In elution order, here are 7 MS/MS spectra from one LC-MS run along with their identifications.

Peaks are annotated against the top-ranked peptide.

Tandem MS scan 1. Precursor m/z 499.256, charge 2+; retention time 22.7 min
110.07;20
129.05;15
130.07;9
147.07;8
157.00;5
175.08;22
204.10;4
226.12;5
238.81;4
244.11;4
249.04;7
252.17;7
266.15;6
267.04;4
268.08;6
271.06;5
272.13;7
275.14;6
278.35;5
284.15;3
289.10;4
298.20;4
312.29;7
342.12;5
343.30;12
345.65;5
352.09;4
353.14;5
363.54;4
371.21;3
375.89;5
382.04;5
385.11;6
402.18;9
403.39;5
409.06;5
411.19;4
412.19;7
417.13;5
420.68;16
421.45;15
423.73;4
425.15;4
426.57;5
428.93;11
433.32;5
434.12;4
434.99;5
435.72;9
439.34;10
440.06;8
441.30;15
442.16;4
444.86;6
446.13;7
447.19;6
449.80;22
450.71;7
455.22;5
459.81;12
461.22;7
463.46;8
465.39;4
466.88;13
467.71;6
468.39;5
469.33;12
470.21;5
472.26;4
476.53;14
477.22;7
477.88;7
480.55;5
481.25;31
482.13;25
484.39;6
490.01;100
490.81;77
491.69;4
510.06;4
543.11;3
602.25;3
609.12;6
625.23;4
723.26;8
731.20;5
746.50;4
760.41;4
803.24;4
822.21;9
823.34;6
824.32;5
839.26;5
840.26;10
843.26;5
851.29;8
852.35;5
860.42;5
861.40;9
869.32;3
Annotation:
| m/z | ion |
|---|---|
| 147.07 | y1 |
| 275.14 | y2 |
| 746.50 | y6 |
| 860.42 | y7 |
| 252.17 | b2 |
| 723.26 | b6 |
| 129.05 | y1-H2O |
| 353.14 | a3 |
| 490.01 | precursor-H2O(2+) |
Candidate: HNEEVNKK
Est. probability: 95%
Not ruled out: none
PTMs: none
Calculated monoisotopic mass: 996.4989 Da
Backbone bonds with an ion: 4 of 7
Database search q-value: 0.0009
Taxon: Mus musculus
Measured neutral mass: 996.497 Da
Order taken from the database: E3-N6

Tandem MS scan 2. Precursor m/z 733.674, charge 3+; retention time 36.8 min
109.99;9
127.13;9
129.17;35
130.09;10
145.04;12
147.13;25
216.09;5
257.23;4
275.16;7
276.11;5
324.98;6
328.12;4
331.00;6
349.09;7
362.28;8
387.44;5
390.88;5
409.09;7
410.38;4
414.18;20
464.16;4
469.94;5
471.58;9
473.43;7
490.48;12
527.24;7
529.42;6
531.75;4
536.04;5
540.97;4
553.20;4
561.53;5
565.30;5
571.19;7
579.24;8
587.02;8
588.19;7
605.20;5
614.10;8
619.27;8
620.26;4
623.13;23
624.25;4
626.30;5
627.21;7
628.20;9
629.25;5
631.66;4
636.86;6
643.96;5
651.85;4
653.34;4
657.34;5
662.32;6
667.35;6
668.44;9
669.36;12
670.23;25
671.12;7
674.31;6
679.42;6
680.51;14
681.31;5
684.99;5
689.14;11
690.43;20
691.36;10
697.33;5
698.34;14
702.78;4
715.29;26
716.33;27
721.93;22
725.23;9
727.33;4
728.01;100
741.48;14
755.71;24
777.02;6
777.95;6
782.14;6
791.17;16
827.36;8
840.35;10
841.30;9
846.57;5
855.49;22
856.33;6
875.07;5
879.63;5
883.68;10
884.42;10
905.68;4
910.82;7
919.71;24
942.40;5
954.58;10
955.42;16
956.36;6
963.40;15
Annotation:
| m/z | ion |
|---|---|
| 147.13 | y1 |
| 275.16 | y2 |
| 362.28 | y3 |
| 490.48 | y5 |
| 619.27 | y6 |
| 690.43 | y7 |
| 827.36 | y8 |
| 942.40 | y9 |
| 579.24 | y11(2+) |
| 623.13 | y12(2+) |
| 680.51 | y13(2+) |
| 628.20 | b5 |
| 725.23 | b6 |
| 840.35 | b7 |
| 955.42 | b8 |
| 755.71 | b13(2+) |
| 791.17 | b14(2+) |
| 855.49 | b15(2+) |
| 919.71 | b17(2+) |
| 963.40 | b18(2+) |
| 129.17 | a1 or y1-H2O |
| 728.01 | precursor-H2O(3+) |
| 109.99 | immonium H |
| 691.36 | y7+i |
| 956.36 | b8+i |
Candidate: RPWTSPDDSSQDHAEGASKK
Est. probability: 99%
Not ruled out: none
PTMs: none
Calculated monoisotopic mass: 2197.9988 Da
Backbone bonds with an ion: 13 of 19
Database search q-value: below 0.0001
Taxon: Mus musculus
Measured neutral mass: 2198.000 Da
Order taken from the database: R1-S5, S10-Q11, G16-A17

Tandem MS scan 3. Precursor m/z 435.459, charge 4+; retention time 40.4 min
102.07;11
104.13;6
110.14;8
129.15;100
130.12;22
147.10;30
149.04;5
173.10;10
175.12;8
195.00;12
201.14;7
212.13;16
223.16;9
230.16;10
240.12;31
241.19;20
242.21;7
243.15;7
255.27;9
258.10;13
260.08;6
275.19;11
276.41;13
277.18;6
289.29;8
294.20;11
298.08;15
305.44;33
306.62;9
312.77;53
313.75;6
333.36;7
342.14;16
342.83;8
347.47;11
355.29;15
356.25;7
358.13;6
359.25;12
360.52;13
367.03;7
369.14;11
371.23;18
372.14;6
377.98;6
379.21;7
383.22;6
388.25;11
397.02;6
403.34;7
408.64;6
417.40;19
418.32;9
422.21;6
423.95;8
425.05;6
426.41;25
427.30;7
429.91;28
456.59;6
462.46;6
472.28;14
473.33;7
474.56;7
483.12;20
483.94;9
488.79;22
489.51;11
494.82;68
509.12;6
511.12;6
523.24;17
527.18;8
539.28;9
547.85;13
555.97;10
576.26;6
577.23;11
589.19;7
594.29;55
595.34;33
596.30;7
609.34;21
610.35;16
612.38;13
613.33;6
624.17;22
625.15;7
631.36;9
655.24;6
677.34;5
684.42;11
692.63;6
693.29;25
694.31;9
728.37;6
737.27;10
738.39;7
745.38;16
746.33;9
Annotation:
| m/z | ion |
|---|---|
| 147.10 | y1 |
| 275.19 | y2 |
| 388.25 | y3 |
| 631.36 | y5 |
| 745.38 | y6 |
| 429.91 | y7(2+) |
| 555.97 | y9(2+) |
| 494.82 | y12(3+) |
| 258.10 | b2 |
| 355.29 | b3 |
| 129.15 | y1-H2O |
| 240.12 | b2-H2O |
| 102.07 | a1 |
| 230.16 | a2 |
| 371.23 | y3-NH3 or y9(3+) |
| 110.14 | immonium H |
| 746.33 | y6+i |
Candidate: EQPC(cam)NHDINNELKK
Est. probability: 99%
Not ruled out: none
PTMs: carbamidomethylation on C4
Calculated monoisotopic mass: 1737.8104 Da
Backbone bonds with an ion: 9 of 13
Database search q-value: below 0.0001
Taxon: Mus musculus
Measured neutral mass: 1737.807 Da
Order taken from the database: E1-Q2, C4-N5, H6-D7, N10-E11

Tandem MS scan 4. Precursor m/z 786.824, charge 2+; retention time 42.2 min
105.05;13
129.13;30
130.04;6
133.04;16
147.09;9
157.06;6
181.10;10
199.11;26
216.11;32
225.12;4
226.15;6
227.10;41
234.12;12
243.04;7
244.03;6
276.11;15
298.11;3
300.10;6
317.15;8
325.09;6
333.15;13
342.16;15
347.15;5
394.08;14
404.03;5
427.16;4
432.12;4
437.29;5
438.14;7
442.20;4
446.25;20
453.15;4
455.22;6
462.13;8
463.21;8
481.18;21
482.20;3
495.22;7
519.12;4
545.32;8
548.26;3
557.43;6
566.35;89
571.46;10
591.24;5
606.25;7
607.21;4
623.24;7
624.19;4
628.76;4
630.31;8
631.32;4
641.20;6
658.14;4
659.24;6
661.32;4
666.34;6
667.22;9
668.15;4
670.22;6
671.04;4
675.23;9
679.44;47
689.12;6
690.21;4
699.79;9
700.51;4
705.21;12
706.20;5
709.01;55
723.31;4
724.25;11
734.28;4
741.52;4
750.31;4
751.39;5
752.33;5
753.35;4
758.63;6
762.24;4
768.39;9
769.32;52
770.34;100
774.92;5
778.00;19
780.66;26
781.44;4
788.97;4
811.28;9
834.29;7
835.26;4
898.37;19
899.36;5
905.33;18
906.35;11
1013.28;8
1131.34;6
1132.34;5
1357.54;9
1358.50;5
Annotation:
| m/z | ion |
|---|---|
| 147.09 | y1 |
| 234.12 | y2 |
| 394.08 | y3 |
| 481.18 | y4 |
| 667.22 | y5 |
| 724.25 | y6 |
| 811.28 | y7 |
| 898.37 | y8 |
| 1013.28 | y9 |
| 571.46 | y10(2+) |
| 628.76 | y11(2+) |
| 709.01 | y12(2+) |
| 157.06 | b2 |
| 317.15 | b3 |
| 432.12 | b4 |
| 675.23 | b6 |
| 762.24 | b7 |
| 906.35 | b9 |
| 216.11 | y2-H2O |
| 699.79 | y12-H2O(2+) |
| 658.14 | b6-NH3 |
| 734.28 | a7 |
| 129.13 | a2 or y1-H2O |
| 778.00 | precursor-H2O(2+) |
| 482.20 | y4+i |
| 668.15 | y5+i |
| 899.36 | y8+i |
Candidate: GVC(cam)DKDSSGWSC(cam)SK
Est. probability: 99%
Not ruled out: none
PTMs: carbamidomethylation on C3 and carbamidomethylation on C12
Calculated monoisotopic mass: 1571.6344 Da
Backbone bonds with an ion: 12 of 13
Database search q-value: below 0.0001
Taxon: Mus musculus
Measured neutral mass: 1571.633 Da
Order taken from the database: G1-V2

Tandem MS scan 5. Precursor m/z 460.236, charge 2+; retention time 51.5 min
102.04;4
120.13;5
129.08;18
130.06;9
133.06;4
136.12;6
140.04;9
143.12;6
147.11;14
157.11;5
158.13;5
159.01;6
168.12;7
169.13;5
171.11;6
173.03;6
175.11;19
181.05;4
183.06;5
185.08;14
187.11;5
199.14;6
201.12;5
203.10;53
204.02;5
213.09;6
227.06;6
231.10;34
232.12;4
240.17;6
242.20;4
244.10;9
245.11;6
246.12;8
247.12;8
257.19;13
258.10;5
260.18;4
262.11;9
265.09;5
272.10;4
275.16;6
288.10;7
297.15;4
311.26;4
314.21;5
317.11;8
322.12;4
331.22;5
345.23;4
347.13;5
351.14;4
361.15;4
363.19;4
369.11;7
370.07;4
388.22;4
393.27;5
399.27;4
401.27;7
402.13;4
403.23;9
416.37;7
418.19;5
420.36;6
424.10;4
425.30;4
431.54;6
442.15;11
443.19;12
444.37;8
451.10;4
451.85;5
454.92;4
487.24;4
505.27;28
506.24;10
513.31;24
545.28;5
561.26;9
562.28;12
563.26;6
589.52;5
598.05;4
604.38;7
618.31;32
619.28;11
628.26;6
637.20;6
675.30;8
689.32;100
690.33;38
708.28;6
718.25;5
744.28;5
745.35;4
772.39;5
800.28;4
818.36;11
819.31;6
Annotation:
| m/z | ion |
|---|---|
| 175.11 | y1 |
| 288.10 | y2 |
| 401.27 | y3 |
| 561.26 | y4 |
| 618.31 | y5 |
| 689.32 | y6 |
| 818.36 | y7 |
| 231.10 | b2 |
| 157.11 | y1-H2O |
| 213.09 | b2-H2O |
| 203.10 | a2 |
| 619.28 | y5+i |
| 690.33 | y6+i |
| 819.31 | y7+i |
Candidate: TEAGC(cam)IIR
Est. probability: 99%
Not ruled out: none
PTMs: carbamidomethylation on C5
Calculated monoisotopic mass: 918.4593 Da
Backbone bonds with an ion: 7 of 7
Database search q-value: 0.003
Taxon: Mus musculus
Measured neutral mass: 918.457 Da
Order taken from the database: none

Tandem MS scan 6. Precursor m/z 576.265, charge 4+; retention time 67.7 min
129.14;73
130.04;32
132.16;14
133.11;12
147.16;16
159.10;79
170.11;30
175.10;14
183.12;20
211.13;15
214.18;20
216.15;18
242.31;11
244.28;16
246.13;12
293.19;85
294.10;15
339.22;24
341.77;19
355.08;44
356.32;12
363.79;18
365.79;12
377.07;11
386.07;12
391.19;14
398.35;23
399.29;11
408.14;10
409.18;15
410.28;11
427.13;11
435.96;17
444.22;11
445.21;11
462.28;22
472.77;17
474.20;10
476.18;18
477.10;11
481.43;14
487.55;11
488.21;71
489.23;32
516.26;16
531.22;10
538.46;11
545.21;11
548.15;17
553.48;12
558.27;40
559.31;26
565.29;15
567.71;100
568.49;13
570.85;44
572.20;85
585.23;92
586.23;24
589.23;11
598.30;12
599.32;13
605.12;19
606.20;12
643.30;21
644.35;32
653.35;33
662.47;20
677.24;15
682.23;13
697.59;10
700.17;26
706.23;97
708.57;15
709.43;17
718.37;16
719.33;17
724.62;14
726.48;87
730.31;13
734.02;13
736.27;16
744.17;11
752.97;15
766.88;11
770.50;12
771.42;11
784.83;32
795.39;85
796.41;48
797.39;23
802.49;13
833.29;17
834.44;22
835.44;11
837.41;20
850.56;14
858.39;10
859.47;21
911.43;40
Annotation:
| m/z | ion |
|---|---|
| 175.10 | y1 |
| 391.19 | y3 |
| 488.21 | y4 |
| 585.23 | y5 |
| 293.19 | y5(2+) |
| 795.39 | y7 |
| 706.23 | y18(3+) |
| 545.21 | b4 |
| 859.47 | b14(2+) |
| 246.13 | a2 |
| 159.10 | immonium W |
| 586.23 | y5+i |
| 796.41 | y7+i |
Candidate: WSDRSDEDDWSKPLPPSER
Est. probability: 99%
Not ruled out: none
PTMs: none
Calculated monoisotopic mass: 2301.0298 Da
Backbone bonds with an ion: 7 of 18
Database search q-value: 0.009
Taxon: Mus musculus
Measured neutral mass: 2301.031 Da
Order taken from the database: S2-R4, S5-K12, P13-L14, S17-E18

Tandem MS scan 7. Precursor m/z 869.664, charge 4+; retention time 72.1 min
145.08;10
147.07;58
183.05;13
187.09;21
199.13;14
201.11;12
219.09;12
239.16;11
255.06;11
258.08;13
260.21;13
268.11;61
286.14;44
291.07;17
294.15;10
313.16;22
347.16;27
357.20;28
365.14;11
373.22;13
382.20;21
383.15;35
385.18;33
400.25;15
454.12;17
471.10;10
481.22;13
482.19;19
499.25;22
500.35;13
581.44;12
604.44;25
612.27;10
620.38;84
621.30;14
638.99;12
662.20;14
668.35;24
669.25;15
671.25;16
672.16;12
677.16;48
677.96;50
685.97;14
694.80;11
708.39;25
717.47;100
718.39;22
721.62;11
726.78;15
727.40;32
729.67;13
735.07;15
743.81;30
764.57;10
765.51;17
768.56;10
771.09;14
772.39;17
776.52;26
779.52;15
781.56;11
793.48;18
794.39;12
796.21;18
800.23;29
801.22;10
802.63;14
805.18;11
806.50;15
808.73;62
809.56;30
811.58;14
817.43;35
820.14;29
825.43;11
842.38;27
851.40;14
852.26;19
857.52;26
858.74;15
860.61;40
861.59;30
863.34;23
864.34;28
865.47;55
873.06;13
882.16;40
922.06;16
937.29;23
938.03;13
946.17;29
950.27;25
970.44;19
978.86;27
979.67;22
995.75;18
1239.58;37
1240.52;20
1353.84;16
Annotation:
| m/z | ion |
|---|---|
| 147.07 | y1 |
| 294.15 | y2 |
| 864.34 | y7 |
| 604.44 | y11(2+) |
| 717.47 | y13(2+) |
| 817.43 | y15(2+) |
| 882.16 | y16(2+) |
| 946.17 | y17(2+) |
| 995.75 | y18(2+) |
| 671.25 | b6 |
| 800.23 | b7 |
| 743.81 | b13(2+) |
| 793.48 | b14(2+) |
| 857.52 | b15(2+) |
| 922.06 | b16(2+) |
| 286.14 | a3 |
| 865.47 | precursor-H2O(4+) |
| 801.22 | b7+i |
Candidate: (pyro)-QDSNRSEKETTQVVQEAEPESGAQPRPGYFK
Est. probability: 99%
Not ruled out: none
PTMs: cyclisation to pyroglutamate on the N-terminus
Calculated monoisotopic mass: 3474.6288 Da
Backbone bonds with an ion: 11 of 30
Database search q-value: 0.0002
Taxon: Mus musculus
Measured neutral mass: 3474.627 Da
Order taken from the database: Q1-S6, K8-V13, A17-E18, P19-E20, S21-Q24, P25-Y29

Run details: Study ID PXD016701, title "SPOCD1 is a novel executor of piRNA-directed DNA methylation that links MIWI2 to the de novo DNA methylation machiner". In terms of species, the sample is from Mus musculus. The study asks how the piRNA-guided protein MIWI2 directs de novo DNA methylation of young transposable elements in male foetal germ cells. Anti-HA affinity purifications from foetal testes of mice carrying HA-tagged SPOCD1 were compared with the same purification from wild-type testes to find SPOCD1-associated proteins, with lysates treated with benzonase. Sample conditions: material: foetal testis; time: embryonic day 16.5; genotype: Spocd1 HA-tagged (Spocd1HA/+); treatment: benzonase; extract: anti-HA immunoprecipitation. The enzyme used for digestion was trypsin. Data were collected with HCD fragmentation on Orbitrap Fusion Lumos. The fragment scans are low resolution (about ±0.5 m/z).